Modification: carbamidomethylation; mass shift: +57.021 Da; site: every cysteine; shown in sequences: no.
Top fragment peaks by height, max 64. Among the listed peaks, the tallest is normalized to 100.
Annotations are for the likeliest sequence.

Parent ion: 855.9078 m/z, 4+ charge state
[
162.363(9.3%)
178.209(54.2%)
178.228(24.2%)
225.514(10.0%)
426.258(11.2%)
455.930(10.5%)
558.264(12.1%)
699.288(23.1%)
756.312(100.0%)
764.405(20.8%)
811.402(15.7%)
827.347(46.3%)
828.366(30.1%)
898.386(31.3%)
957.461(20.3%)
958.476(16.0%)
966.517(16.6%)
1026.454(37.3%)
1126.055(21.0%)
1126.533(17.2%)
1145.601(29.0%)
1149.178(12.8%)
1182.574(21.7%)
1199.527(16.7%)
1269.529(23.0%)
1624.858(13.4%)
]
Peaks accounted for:
* 699.29 = y6
* 756.31 = y7
* 827.35 = y8
* 898.39 = y9
* 1026.45 = y11
* 1269.53 = y13
* 957.46 = b9
* 811.40 = b8-NH3
Peptide call: DSK[GG]GLAAAEPTANGGLALASIEDQGAAAGGYCGSR
Chance of being right: 0.60
Other possibilities: anything else (prob. 0.40)

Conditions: Sample origin: Homo sapiens. Sample details: strain: HEK293T; material: cells; extract: K-ε-GG ubiquitin remnant peptide enrichment. Peptides were produced with trypsin as the protease. MS instrument: Orbitrap Fusion Lumos | fragmentation: HCD.